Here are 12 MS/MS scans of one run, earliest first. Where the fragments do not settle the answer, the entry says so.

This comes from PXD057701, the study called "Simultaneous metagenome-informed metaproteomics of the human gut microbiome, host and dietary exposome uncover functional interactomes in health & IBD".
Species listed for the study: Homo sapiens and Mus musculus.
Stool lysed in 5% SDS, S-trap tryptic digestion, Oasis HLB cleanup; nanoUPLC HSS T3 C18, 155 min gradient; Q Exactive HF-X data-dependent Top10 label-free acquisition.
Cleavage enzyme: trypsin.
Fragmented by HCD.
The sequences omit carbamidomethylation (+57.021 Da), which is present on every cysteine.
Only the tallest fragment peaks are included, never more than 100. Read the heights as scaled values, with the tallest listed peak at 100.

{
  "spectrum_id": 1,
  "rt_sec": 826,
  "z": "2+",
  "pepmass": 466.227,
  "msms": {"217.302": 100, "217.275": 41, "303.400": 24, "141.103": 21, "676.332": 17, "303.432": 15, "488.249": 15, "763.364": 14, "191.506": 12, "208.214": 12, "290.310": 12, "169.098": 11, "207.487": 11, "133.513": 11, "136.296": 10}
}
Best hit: APSSTPESR (favoured, 75%)
Peaks accounted for: 141.103 -> a2 | 169.098 -> b2 | 488.249 -> y4 | 676.332 -> y6 | 763.364 -> y7

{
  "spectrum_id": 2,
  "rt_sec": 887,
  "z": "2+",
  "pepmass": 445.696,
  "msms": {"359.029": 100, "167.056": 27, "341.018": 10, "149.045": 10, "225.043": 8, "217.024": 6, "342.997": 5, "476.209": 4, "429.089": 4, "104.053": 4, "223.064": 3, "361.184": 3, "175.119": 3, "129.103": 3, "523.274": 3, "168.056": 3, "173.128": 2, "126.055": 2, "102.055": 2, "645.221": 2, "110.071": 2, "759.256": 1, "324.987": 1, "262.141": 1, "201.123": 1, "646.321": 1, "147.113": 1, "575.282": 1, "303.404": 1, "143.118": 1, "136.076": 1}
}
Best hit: EDAVDGER (probable, 90%)
Modified residues: none; Bonds covered: 5 of 7; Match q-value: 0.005; Stretches of unproven order: E1-D2, G6-E7
Peaks accounted for: 102.055 -> a1 | 175.119 -> y1 | 361.184 -> y3 | 476.209 -> y4 | 575.282 -> y5 | 646.321 -> y6

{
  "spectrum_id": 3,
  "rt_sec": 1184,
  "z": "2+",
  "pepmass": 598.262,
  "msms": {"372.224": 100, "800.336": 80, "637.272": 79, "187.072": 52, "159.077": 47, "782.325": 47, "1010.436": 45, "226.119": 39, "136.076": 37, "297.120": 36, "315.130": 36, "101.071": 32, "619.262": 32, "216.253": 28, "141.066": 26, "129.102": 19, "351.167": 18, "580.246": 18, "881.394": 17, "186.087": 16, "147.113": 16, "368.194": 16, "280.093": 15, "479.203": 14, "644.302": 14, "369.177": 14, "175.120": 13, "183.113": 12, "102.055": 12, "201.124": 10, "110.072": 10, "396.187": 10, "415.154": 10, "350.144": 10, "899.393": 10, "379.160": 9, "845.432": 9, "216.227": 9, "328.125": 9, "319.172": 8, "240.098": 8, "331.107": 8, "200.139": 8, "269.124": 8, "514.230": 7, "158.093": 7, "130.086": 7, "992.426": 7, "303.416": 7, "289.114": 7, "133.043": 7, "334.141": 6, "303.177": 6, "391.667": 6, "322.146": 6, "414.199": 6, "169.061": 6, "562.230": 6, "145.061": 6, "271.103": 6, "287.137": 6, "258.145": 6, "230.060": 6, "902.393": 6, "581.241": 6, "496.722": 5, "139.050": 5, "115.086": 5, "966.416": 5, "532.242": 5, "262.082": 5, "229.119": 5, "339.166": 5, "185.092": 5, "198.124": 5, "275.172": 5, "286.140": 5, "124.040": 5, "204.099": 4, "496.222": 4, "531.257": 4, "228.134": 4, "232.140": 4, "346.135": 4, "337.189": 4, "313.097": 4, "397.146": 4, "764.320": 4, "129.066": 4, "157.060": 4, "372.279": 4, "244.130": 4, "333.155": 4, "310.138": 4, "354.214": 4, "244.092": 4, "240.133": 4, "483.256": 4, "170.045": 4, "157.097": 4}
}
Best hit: unassigned

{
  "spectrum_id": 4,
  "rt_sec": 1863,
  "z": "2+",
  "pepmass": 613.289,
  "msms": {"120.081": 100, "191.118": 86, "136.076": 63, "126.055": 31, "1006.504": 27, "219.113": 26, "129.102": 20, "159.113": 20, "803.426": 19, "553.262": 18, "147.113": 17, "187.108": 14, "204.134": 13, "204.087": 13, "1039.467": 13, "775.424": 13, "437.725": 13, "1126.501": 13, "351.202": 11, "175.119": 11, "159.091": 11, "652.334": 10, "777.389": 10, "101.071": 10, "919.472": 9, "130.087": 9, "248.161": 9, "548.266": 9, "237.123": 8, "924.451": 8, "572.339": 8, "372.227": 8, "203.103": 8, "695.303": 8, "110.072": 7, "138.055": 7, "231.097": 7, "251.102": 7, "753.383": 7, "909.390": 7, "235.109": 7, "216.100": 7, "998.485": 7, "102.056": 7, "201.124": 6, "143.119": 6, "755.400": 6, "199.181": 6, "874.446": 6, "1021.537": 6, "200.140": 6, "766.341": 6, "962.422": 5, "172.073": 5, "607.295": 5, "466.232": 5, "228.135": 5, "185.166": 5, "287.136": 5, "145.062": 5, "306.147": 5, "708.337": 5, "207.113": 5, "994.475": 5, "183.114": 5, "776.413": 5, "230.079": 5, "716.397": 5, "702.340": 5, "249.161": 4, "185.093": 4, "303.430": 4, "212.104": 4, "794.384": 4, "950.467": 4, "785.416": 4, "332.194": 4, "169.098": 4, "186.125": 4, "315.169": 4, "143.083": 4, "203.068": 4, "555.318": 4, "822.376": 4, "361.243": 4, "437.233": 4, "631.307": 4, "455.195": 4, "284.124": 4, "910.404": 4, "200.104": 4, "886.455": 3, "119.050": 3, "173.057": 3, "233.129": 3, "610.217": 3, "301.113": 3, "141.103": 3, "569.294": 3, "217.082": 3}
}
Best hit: VSDGNTTFQEK (probable, 95%)
Modified residues: none; Bonds covered: 7 of 10; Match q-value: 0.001; Stretches of unproven order: G4-N5, T7-F8, Q9-E10
Peaks accounted for: 101.071 -> immonium Q | 102.056 -> immonium E | 120.081 -> immonium F | 129.102 -> y1-H2O | 130.087 -> y1-NH3 | 147.113 -> y1 | 159.113 -> a2 | 169.098 -> b2-H2O | 187.108 -> b2 | 284.124 -> b3-H2O | 455.195 -> b5-H2O | 652.334 -> y5 | 753.383 -> y6 | 822.376 -> b8 | 924.451 -> y8 | 1039.467 -> y9 | 1126.501 -> y10

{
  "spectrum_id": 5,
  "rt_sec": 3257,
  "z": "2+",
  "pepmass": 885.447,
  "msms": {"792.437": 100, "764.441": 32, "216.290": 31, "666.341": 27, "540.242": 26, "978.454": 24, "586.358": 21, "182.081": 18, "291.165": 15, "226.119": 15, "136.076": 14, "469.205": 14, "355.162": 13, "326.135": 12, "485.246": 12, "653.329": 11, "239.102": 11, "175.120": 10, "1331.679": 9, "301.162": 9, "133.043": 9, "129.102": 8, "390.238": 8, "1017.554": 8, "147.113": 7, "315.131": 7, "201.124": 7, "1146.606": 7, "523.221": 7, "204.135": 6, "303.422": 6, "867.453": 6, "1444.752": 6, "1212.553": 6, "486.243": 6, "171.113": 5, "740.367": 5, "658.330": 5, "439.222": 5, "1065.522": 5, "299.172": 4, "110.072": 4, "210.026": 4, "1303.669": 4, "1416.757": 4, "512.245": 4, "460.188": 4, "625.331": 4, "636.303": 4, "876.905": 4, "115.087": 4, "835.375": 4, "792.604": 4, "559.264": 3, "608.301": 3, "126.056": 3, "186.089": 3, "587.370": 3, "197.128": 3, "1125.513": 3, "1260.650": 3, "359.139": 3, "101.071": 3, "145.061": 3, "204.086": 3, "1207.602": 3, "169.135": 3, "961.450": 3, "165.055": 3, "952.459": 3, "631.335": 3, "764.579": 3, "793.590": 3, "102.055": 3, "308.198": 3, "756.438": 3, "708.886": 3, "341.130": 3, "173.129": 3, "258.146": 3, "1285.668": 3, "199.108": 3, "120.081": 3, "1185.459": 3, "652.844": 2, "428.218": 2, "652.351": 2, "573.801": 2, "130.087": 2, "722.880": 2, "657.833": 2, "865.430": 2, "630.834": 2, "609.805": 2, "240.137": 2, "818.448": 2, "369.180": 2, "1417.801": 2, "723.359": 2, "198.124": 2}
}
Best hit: SGRPSPPIPQENAISGY (secure, 99%)
Modified residues: none; Bonds covered: 11 of 16; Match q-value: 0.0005; Stretches of unproven order: S1-G2, P4-S5, P6-I8, P9-Q10
Peaks accounted for: 101.071 -> immonium Q | 102.055 -> immonium E | 136.076 -> immonium Y | 145.061 -> b2 | 182.081 -> y1 | 239.102 -> y2 | 240.137 -> internal ISG-H2O | 258.146 -> internal ISG | 299.172 -> internal NAI | 301.162 -> b3 | 308.198 -> internal PPI | 315.131 -> internal ENA | 326.135 -> y3 | 355.162 -> internal PQE | 428.218 -> internal ENAI | 439.222 -> y4 | 469.205 -> internal PQEN | 485.246 -> b5 | 540.242 -> internal PQENA | 573.801 -> b11^2+ | 653.329 -> internal PQENAI | 657.833 -> b13-NH3^2+ | 666.341 -> b13^2+ | 722.880 -> b14^2+ | 764.441 -> a8 | 792.437 -> b8 | 978.454 -> y9 | 1017.554 -> b10 | 1146.606 -> b11 | 1260.650 -> b12 | 1303.669 -> a13 | 1331.679 -> b13 | 1416.757 -> a14 | 1444.752 -> b14

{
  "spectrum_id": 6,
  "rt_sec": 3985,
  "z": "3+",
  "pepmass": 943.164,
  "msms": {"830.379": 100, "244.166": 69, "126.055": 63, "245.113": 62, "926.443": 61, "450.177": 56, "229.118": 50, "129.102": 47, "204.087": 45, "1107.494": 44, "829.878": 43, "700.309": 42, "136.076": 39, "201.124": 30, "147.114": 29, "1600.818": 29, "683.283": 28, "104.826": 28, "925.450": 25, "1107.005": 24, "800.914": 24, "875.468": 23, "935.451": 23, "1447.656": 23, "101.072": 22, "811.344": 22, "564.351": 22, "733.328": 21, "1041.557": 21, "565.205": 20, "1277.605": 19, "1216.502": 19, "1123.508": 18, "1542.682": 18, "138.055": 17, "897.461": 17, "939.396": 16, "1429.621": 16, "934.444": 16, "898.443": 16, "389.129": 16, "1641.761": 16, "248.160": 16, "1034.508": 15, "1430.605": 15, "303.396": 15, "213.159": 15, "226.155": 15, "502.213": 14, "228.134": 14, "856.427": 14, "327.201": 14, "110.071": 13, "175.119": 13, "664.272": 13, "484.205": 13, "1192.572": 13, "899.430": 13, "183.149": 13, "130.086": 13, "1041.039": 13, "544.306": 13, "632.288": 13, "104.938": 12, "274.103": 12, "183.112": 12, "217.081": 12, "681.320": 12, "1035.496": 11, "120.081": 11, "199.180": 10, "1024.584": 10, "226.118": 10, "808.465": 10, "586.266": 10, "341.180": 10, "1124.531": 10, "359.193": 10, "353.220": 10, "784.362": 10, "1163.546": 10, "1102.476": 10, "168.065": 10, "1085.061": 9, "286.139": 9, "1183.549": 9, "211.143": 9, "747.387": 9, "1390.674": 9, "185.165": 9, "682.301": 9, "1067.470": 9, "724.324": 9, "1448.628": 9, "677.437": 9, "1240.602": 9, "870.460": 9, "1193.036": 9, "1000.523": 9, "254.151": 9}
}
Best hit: unassigned

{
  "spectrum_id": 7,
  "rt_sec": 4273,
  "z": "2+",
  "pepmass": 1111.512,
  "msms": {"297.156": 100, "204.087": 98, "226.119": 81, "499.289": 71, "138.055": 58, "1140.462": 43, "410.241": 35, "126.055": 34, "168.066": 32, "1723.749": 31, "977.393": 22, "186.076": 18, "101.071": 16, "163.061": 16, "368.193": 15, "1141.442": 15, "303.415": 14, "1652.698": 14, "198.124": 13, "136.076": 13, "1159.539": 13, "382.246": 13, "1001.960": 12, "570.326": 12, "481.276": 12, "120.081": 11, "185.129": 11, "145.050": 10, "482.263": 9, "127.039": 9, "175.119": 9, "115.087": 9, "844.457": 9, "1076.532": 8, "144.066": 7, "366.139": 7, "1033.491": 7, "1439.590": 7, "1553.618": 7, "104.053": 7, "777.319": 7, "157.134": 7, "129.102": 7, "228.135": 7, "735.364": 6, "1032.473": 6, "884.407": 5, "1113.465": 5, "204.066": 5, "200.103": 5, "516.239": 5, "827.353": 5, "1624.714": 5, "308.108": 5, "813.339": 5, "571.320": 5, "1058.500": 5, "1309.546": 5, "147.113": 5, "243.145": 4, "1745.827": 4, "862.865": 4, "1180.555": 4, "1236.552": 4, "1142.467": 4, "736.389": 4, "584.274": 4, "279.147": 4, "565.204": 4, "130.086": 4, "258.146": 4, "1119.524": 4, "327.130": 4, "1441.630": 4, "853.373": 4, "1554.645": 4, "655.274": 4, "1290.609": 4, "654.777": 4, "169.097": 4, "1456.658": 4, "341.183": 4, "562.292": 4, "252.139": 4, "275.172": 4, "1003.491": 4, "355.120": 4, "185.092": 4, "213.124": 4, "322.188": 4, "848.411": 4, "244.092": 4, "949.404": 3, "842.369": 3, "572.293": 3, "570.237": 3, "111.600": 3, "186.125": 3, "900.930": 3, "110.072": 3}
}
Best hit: FCQEFQHYPAMGGVAPQALA (probable, 90%)
Modified residues: only the fixed ones; Bonds covered: 9 of 19; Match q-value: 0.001; Stretches of unproven order: F1-C2, Q3-E4, F5-H7, P9-A10, P16-A20
Peaks accounted for: 101.071 -> immonium Q | 104.053 -> immonium M | 110.072 -> immonium H | 120.081 -> immonium F | 136.076 -> immonium Y | 185.129 -> y2-H2O | 228.135 -> internal GVA | 297.156 -> internal APQ | 308.108 -> b2 | 368.193 -> internal APQA | 410.241 -> internal PQAL | 482.263 -> y5-NH3 | 499.289 -> y5 | 565.204 -> b4 | 570.326 -> y6 | 654.777 -> b10^2+ | 655.274 -> b10^2+ isotope | 777.319 -> b13^2+ | 853.373 -> b15-H2O^2+ | 949.404 -> a7 | 977.393 -> b7 | 1140.462 -> b8 | 1439.590 -> b11 | 1553.618 -> b13 | 1624.714 -> a14 | 1652.698 -> b14 | 1723.749 -> b15

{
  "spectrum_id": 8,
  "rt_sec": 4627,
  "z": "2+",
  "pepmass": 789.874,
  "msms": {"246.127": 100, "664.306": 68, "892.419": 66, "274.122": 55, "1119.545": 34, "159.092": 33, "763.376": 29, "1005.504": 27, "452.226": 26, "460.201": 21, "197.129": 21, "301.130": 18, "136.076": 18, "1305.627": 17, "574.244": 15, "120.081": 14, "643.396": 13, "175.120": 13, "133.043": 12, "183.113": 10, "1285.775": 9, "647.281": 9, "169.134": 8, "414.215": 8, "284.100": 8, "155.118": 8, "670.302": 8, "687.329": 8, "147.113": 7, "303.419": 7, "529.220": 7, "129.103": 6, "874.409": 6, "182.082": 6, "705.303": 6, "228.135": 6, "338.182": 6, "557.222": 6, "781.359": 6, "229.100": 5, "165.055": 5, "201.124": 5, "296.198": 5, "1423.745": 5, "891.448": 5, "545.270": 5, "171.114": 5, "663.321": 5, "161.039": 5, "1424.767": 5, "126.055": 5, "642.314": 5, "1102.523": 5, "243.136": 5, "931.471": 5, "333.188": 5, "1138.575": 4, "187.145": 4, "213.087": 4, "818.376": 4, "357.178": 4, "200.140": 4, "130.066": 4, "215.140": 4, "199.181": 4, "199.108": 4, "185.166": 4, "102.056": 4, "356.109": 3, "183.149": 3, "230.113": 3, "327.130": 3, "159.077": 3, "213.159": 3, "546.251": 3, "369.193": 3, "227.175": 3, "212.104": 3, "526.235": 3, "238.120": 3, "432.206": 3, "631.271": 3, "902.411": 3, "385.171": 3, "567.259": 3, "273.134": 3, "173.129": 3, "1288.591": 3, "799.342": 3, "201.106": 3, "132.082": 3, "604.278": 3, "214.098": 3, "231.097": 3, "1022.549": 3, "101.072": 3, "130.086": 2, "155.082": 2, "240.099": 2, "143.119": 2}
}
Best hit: CLWNIEVPN[+0.9840]NYR (secure, 98%)
Modified residues: deamidation on N9; Bonds covered: 10 of 11; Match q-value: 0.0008; Stretches of unproven order: C1-L2
Peaks accounted for: 102.056 -> immonium E | 133.043 -> a1 | 136.076 -> immonium Y | 159.092 -> immonium W | 169.134 -> internal VP-CO | 175.120 -> y1 | 197.129 -> internal VP | 200.140 -> internal NI-CO | 213.087 -> internal PN[+0.9840] | 215.140 -> internal IE-CO | 228.135 -> internal NI | 243.136 -> internal IE | 246.127 -> a2 | 273.134 -> internal WN-CO | 274.122 -> b2 | 301.130 -> internal WN | 327.130 -> internal PN[+0.9840]N | 338.182 -> y2 | 357.178 -> internal NIE | 414.215 -> internal LWN | 432.206 -> a3 | 452.226 -> y3 | 460.201 -> b3 | 546.251 -> a4 | 557.222 -> b4-NH3 | 567.259 -> y4 | 574.244 -> b4 | 647.281 -> y5-NH3 | 664.306 -> y5 | 670.302 -> b5-NH3 | 687.329 -> b5 | 763.376 -> y6 | 781.359 -> precursor-NH3^2+ | 799.342 -> b6-NH3 | 874.409 -> y7-H2O | 892.419 -> y7 | 1005.504 -> y8 | 1102.523 -> y9-NH3 | 1119.545 -> y9 | 1288.591 -> y10-NH3 | 1305.627 -> y10

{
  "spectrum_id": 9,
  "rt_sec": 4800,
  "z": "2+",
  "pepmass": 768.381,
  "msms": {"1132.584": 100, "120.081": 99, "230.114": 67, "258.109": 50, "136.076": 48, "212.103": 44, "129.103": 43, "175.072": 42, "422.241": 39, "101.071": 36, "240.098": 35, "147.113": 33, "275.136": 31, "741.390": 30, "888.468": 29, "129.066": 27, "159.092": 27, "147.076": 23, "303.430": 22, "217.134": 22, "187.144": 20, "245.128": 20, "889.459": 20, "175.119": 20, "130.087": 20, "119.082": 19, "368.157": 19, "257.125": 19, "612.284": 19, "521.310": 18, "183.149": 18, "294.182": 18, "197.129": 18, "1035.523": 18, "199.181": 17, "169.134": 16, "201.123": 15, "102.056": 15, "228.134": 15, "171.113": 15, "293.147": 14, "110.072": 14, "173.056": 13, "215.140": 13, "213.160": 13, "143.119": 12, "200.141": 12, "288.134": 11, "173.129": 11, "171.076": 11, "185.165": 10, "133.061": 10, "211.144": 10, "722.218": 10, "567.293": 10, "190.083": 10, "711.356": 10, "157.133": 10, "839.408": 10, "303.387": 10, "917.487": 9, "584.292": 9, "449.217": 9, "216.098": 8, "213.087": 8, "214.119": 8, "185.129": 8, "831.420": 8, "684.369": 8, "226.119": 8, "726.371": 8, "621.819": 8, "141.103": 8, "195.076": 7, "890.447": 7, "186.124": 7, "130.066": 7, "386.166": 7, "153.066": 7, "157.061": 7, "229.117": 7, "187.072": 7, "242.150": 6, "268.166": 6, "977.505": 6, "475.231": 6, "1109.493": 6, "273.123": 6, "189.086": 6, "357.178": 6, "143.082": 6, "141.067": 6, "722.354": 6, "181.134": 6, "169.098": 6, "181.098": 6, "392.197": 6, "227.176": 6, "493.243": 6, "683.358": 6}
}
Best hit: SSTQPFFGYVGAFK (secure, 99%)
Modified residues: none; Bonds covered: 10 of 13; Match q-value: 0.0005; Stretches of unproven order: T3-Q4, G11-A12
Peaks accounted for: 101.071 -> immonium Q | 120.081 -> immonium F | 129.103 -> y1-H2O | 130.087 -> y1-NH3 | 136.076 -> immonium Y | 147.076 -> a2 | 147.113 -> y1 | 157.061 -> b2-H2O | 175.072 -> b2 | 228.134 -> internal VGA | 258.109 -> b3-H2O | 294.182 -> y2 | 386.166 -> b4-H2O | 392.197 -> internal PFF | 422.241 -> y4 | 449.217 -> internal PFFG | 521.310 -> y5 | 612.284 -> internal PFFGY | 684.369 -> y6 | 711.356 -> internal PFFGYV | 741.390 -> y7 | 888.468 -> y8 | 1035.523 -> y9 | 1132.584 -> y10

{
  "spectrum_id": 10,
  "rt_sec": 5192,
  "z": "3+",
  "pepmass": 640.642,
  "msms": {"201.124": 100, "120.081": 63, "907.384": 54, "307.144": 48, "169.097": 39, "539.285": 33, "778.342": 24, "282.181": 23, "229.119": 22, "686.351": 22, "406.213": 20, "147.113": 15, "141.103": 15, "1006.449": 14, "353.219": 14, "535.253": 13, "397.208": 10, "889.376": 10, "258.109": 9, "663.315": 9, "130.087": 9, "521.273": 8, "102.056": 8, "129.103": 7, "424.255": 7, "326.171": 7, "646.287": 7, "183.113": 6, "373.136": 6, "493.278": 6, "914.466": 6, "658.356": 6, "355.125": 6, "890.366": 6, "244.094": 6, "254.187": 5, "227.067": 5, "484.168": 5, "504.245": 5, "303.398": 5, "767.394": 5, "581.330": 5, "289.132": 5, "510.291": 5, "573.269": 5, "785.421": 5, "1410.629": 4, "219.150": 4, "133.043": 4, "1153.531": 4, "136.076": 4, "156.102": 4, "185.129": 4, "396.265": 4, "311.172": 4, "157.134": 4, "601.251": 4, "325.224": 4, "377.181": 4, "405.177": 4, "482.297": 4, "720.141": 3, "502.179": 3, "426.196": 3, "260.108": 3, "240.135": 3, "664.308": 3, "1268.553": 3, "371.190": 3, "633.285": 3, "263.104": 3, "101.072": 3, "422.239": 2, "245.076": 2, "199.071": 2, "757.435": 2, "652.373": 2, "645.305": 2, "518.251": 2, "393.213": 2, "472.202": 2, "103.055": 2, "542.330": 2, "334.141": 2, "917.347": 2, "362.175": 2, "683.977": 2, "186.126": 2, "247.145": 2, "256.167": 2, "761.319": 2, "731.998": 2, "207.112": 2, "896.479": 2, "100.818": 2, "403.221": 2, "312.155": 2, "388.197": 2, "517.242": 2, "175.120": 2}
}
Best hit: DLPAIAADFVEDQEVCK (secure, 99%)
Modified residues: only the fixed ones; Bonds covered: 15 of 16; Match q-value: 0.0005; Stretches of unproven order: D1-L2
Peaks accounted for: 101.072 -> immonium Q | 102.056 -> immonium E | 120.081 -> immonium F | 129.103 -> y1-H2O | 130.087 -> y1-NH3 | 133.043 -> immonium C(cam) | 141.103 -> internal PA-CO | 147.113 -> y1 | 157.134 -> internal AI-CO | 169.097 -> internal PA | 185.129 -> internal AI | 201.124 -> a2 | 219.150 -> internal FV-CO | 227.067 -> internal ED-H2O | 229.119 -> b2 | 244.094 -> internal DQ | 245.076 -> internal ED | 247.145 -> internal FV | 256.167 -> internal AIA | 258.109 -> internal QE | 260.108 -> internal VC | 263.104 -> internal DF | 282.181 -> internal LPA | 289.132 -> y2-H2O | 307.144 -> y2 | 326.171 -> b3 | 334.141 -> internal ADF | 353.219 -> internal PAIA | 355.125 -> internal EDQ-H2O | 371.190 -> internal IAAD | 373.136 -> internal EDQ | 397.208 -> b4 | 405.177 -> internal AADF | 406.213 -> y3 | 424.255 -> internal PAIAA | 472.202 -> internal VEDQ | 482.297 -> a5 | 502.179 -> internal EDQE | 510.291 -> b5 | 517.242 -> y4-H2O | 535.253 -> y4 | 539.285 -> internal PAIAAD | 581.330 -> b6 | 645.305 -> y5-H2O | 646.287 -> y5-NH3 | 652.373 -> b7 | 663.315 -> y5 | 761.319 -> y6-NH3 | 767.394 -> b8 | 778.342 -> y6 | 889.376 -> y7-H2O | 907.384 -> y7 | 914.466 -> b9 | 1006.449 -> y8 | 1153.531 -> y9 | 1268.553 -> y10 | 1410.629 -> y12

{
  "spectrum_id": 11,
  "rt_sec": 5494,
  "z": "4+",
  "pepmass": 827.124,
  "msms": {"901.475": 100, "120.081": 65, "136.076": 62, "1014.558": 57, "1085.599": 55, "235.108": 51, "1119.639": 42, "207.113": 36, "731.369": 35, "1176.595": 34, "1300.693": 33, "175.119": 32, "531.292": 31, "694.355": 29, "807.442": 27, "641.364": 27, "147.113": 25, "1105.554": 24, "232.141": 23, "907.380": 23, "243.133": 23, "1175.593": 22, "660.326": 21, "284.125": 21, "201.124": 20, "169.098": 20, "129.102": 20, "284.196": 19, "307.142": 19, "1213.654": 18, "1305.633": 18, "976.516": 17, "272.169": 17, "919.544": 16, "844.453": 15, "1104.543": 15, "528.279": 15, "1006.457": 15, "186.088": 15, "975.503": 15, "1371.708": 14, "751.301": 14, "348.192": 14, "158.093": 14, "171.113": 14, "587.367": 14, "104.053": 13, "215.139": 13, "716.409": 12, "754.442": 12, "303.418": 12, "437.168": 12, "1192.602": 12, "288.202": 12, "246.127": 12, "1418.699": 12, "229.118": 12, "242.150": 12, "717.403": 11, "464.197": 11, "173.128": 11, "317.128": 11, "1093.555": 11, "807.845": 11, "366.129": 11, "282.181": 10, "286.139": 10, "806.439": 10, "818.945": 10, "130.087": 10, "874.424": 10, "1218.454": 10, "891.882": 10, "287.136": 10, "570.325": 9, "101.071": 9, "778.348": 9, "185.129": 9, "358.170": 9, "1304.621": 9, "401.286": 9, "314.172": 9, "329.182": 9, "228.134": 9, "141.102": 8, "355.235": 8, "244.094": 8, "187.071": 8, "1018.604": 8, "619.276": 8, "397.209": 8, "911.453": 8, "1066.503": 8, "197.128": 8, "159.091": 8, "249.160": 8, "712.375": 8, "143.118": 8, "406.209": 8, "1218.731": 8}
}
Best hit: CLSEVEHDTM[+15.9949]PADLPAIAADFVEDQEVCK (favoured, 75%) or CLSEVEH[+15.9949]DTMPADLPAIAADFVEDQEVCK (outside chance, 10%)
The doubt is over which residue is modified.
Peaks accounted for, assuming the first: 101.071 -> immonium Q | 104.053 -> immonium M | 120.081 -> immonium F | 129.102 -> y1-H2O | 130.087 -> y1-NH3 | 147.113 -> y1 | 246.127 -> a2 | 307.142 -> y2 | 406.209 -> y3 | 751.301 -> b13^2+ | 778.348 -> y6 | 807.845 -> b14^2+ | 891.882 -> b16^2+ | 907.380 -> y7 | 1006.457 -> y8 | 1218.454 -> b10

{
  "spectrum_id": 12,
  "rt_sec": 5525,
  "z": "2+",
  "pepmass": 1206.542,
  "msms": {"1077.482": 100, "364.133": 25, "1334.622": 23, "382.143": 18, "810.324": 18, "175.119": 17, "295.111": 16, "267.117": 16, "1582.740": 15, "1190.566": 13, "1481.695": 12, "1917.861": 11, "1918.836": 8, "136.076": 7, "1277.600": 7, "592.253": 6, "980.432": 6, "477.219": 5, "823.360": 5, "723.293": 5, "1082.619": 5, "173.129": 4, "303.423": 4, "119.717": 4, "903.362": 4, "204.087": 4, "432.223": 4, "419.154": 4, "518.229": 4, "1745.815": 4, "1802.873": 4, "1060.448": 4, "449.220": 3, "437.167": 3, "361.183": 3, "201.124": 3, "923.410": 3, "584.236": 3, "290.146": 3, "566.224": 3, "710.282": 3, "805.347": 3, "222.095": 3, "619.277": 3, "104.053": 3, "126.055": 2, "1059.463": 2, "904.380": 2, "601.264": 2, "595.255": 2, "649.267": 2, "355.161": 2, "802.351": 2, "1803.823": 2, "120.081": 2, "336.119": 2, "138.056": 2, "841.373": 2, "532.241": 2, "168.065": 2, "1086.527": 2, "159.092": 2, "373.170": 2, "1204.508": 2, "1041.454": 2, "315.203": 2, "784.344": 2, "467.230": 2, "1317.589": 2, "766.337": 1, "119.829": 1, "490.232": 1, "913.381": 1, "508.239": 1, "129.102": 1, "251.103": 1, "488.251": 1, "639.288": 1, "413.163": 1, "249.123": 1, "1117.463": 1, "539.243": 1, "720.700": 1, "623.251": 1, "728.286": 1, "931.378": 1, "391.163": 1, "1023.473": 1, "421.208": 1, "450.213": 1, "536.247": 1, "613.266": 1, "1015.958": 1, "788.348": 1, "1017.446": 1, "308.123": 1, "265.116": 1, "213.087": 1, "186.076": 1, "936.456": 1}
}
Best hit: MYSIN[+0.9840]GYTFGSLPGLSMCAADR (probable, 90%)
Modified residues: deamidation on N5; Bonds covered: 19 of 21; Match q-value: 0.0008; Stretches of unproven order: M1-Y2, N5-G6
Peaks accounted for: 104.053 -> immonium M | 120.081 -> immonium F | 136.076 -> immonium Y | 173.129 -> internal SI-CO | 175.119 -> y1 | 201.124 -> internal SI | 249.123 -> internal TF | 251.103 -> internal YS | 267.117 -> a2 | 290.146 -> y2 | 295.111 -> b2 | 336.119 -> internal N[+0.9840]GY | 361.183 -> y3 | 364.133 -> b3-H2O | 373.170 -> internal SIN[+0.9840]G | 382.143 -> b3 | 432.223 -> y4 | 437.167 -> internal N[+0.9840]GYT | 477.219 -> b4-H2O | 592.253 -> y5 | 649.267 -> b6-H2O | 723.293 -> y6 | 810.324 -> y7 | 913.381 -> b8-H2O | 923.410 -> y8 | 980.432 -> y9 | 1059.463 -> y10-H2O | 1060.448 -> b9-H2O | 1077.482 -> y10 | 1117.463 -> b10-H2O | 1190.566 -> y11 | 1204.508 -> b11-H2O | 1277.600 -> y12 | 1317.589 -> b12-H2O | 1334.622 -> y13 | 1481.695 -> y14 | 1582.740 -> y15 | 1745.815 -> y16 | 1917.861 -> y18